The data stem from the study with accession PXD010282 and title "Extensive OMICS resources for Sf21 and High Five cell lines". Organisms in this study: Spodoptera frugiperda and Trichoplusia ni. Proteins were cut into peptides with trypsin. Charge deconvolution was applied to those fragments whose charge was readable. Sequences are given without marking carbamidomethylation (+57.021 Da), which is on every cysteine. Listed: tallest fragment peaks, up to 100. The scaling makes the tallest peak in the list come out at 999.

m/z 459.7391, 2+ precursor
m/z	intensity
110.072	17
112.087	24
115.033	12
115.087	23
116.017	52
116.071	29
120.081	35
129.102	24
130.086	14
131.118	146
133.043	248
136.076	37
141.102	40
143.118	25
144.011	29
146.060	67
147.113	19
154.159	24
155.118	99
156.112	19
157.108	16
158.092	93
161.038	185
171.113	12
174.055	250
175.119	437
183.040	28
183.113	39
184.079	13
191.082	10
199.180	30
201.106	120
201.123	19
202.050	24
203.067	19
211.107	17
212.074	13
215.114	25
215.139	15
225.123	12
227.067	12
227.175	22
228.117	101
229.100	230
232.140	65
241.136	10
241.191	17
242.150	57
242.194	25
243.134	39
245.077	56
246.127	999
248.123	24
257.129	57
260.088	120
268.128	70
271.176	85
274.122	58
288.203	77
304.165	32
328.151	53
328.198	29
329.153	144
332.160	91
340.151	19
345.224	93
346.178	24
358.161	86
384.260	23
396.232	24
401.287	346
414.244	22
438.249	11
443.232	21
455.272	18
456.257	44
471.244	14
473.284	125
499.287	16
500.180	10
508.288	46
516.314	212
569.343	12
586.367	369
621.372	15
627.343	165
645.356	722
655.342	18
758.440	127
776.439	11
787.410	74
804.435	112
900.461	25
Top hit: CIEDLLR (high, 99%)
Chemical formula: C38H67N11O13S
Theoretical neutral mass: 917.4641 Da
Precursor mass error: -0.4 ppm
Observed mass: 917.464 Da
Residues whose order the peaks leave open: none
Peaks accounted for: [(112.087, "imm. R-NH3"), (133.043, "a1"), (157.108, "y1-H2O"), (158.092, "y1-NH3"), (175.119, "y1"), (199.180, "int LL-CO"), (215.139, "int IE-CO"), (225.123, "int IE-H2O"), (227.067, "int ED-H2O"), (227.175, "int LL"), (243.134, "int IE"), (245.077, "int ED"), (246.127, "a2"), (271.176, "y2-NH3"), (274.122, "b2"), (288.203, "y2"), (340.151, "int IED-H2O"), (358.161, "int IED"), (384.260, "y3-NH3"), (401.287, "y3"), (471.244, "int IEDL"), (499.287, "y4-NH3"), (500.180, "b4-H2O"), (516.314, "y4"), (627.343, "y5-H2O"), (645.356, "y5"), (758.440, "y6")]